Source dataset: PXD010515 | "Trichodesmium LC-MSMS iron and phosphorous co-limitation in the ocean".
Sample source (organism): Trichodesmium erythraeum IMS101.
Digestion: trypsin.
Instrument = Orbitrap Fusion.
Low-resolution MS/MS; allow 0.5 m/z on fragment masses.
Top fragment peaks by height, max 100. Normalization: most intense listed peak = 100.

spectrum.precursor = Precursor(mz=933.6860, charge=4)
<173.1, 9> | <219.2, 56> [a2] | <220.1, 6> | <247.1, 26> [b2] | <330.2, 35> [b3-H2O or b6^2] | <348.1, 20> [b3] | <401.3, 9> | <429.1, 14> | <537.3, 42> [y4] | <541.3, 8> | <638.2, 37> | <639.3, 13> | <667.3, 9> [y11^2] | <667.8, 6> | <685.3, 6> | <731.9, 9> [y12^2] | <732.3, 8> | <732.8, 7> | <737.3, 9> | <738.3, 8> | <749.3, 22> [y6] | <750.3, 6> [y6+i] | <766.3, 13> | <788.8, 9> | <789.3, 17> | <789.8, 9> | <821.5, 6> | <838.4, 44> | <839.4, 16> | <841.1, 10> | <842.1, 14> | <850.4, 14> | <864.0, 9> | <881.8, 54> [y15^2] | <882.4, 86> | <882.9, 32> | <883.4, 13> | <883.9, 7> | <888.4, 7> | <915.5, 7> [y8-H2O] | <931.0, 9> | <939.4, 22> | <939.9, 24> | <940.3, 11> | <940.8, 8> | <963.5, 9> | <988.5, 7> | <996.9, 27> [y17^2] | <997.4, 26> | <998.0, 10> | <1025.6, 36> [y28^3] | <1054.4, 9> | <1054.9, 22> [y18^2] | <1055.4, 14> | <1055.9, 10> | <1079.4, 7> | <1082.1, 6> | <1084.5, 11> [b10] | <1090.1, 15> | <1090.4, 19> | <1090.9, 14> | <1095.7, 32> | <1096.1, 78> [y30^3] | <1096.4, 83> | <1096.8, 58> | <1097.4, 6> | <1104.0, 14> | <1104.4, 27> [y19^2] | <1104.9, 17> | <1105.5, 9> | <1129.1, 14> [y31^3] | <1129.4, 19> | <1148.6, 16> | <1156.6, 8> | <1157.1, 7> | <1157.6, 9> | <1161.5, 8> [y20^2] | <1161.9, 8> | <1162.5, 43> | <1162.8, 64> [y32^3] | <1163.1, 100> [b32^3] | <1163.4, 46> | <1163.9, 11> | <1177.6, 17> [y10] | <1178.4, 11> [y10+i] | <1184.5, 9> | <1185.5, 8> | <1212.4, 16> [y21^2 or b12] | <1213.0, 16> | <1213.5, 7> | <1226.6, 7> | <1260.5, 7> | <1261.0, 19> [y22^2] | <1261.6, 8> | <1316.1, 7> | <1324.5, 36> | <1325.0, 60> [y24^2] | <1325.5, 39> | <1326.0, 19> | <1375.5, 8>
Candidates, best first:
- FVTVPDRGPN[+0.9840]GAPTDVDDDGENERPFALPDYQAR (0.60)
- FVTVPDRGPNGAPTDVDDDGEN[+0.9840]ERPFALPDYQAR (0.25)
Same sequence; the site is what is uncertain.
Neutral mass: 3730.715 Da